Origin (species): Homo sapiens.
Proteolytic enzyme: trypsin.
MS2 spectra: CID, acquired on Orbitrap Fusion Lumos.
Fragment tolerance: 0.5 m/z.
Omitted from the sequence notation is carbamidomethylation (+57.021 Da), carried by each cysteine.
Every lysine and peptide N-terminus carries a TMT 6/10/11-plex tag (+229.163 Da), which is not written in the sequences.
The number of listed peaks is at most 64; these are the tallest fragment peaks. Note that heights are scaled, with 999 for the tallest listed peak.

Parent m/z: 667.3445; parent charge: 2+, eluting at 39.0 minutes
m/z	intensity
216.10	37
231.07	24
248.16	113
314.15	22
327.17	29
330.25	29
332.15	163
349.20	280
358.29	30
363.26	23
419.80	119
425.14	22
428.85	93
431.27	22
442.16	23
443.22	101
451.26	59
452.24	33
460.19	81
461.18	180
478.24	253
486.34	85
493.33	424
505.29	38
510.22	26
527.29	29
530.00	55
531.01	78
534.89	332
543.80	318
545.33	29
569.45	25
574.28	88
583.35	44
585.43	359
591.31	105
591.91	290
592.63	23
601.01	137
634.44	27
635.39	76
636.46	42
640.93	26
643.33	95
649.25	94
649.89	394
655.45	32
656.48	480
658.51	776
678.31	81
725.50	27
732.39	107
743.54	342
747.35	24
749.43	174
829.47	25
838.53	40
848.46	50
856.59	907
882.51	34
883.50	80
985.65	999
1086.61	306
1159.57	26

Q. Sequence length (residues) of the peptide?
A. Number of residues: 10.

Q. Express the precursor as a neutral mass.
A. 1332.674 Da = 2 × (m/z − 1.00728).

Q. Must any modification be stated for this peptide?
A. No, none to report.

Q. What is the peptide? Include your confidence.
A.
1) QQVASLETND, very strong, 99%

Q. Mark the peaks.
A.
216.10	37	unassigned
231.07	24	y2-NH3
248.16	113	y2
314.15	22	unassigned
327.17	29	unassigned
330.25	29	a1
332.15	163	y3-NH3
349.20	280	y3
358.29	30	b1
363.26	23	unassigned
419.80	119	unassigned
425.14	22	unassigned
428.85	93	unassigned
431.27	22	unassigned
442.16	23	unassigned
443.22	101	unassigned
451.26	59	unassigned
452.24	33	unassigned
460.19	81	y4-H2O
461.18	180	y4-NH3
478.24	253	y4
486.34	85	b2
493.33	424	unassigned
505.29	38	unassigned
510.22	26	unassigned
527.29	29	unassigned
530.00	55	unassigned
531.01	78	unassigned
534.89	332	unassigned
543.80	318	unassigned
545.33	29	unassigned
569.45	25	unassigned
574.28	88	y5-NH3
583.35	44	unassigned
585.43	359	b3
591.31	105	y5
591.91	290	unassigned
592.63	23	unassigned
601.01	137	unassigned
634.44	27	unassigned
635.39	76	unassigned
636.46	42	unassigned
640.93	26	unassigned
643.33	95	unassigned
649.25	94	unassigned
649.89	394	unassigned
655.45	32	unassigned
656.48	480	b4
658.51	776	prec-H2O 2+
678.31	81	y6
725.50	27	b5-H2O
732.39	107	y7-NH3
743.54	342	b5
747.35	24	unassigned
749.43	174	y7
829.47	25	unassigned
838.53	40	b6-H2O
848.46	50	y8
856.59	907	b6
882.51	34	unassigned
883.50	80	unassigned
985.65	999	b7
1086.61	306	b8
1159.57	26	unassigned